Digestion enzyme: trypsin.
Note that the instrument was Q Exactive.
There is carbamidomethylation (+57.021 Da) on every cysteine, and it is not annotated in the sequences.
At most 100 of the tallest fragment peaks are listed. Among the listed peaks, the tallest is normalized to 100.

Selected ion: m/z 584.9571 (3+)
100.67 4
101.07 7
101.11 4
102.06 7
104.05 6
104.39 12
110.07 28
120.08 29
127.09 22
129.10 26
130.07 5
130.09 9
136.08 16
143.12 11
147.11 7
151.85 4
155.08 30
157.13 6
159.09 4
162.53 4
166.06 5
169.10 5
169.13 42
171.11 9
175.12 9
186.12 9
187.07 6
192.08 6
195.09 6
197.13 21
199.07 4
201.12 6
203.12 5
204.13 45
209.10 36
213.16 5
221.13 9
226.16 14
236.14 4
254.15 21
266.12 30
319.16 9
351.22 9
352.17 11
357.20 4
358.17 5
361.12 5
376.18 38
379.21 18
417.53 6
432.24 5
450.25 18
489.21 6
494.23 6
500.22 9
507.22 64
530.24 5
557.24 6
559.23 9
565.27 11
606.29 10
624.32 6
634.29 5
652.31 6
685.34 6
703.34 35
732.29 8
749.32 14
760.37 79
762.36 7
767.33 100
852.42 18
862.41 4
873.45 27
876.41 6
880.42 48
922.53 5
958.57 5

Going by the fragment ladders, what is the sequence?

Charge 3+ and m/z 584.9571 put the neutral mass of the precursor at 1751.849 Da.

y series, C-terminal residue first, counted from water plus a proton (19.018):
y1 147.11: +128.09 = K
y2 204.13: +57.02 = G
y3 319.16: +115.03 = D
y4 376.18: +57.02 = G
y5 507.22: +131.04 = M
y6 606.29: +99.07 = V
y7 703.34: +97.05 = P
y8 760.37: +57.03 = G
y9 873.45: +113.08 = L/I
Intact peptide (MH+) less the final y ion: 879.41 = residues left unassigned

b ions, from the N-terminus, starting at a proton (1.007):
b2 209.10: +208.09 = maybe A + H; order not shown
b3 266.12: +57.02 = G
b4 379.21: +113.09 = L/I
b5 450.25: +71.04 = A
b6 565.27: +115.02 = D
b7 652.31: +87.04 = S
b8 767.33: +115.02 = D
b9 880.42: +113.09 = L/I

That gives (208.09 Da)GLADSDLLGPVMGDGK; these steps do not settle the rest. I and L are not distinguished.

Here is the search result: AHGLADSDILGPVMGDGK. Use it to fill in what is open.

AH weighs 208.096, for the gap of 208.09.
Whole peptide: calculated 1751.851 Da, measured 1751.849.

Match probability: 0.99
Peak annotations:
767.33 b8
760.37 y8
507.22 y5
880.42 b9
204.13 y2
169.13 int(PV-CO)
376.18 y4
209.10 b2
703.34 y7
266.12 b3
155.08 int(GP)
110.07 Imm-H
873.45 y9
129.10 y1-H2O
127.09 int(GP-CO)
197.13 int(PV)
254.15 int(GPV)
852.42 a9
450.25 b5
379.21 b4
749.32 b8-H2O
352.17 y7^2
565.27 b6
143.12 int(GL-CO)
606.29 y6
500.22 int(PVMGD)
319.16 y3
351.22 a4
171.11 int(GL)
186.12 y2-H2O
130.09 y1-NH3
147.11 y1
489.21 y5-H2O
685.34 y7-H2O
104.05 Imm-M
652.31 b7
557.24 int(PVMGDG)
187.07 int(AD)
195.09 int(HG)
634.29 b7-H2O
361.12 int(MGDG)
432.24 b5-H2O
358.17 y4-H2O
101.11 Imm-K
862.41 b9-H2O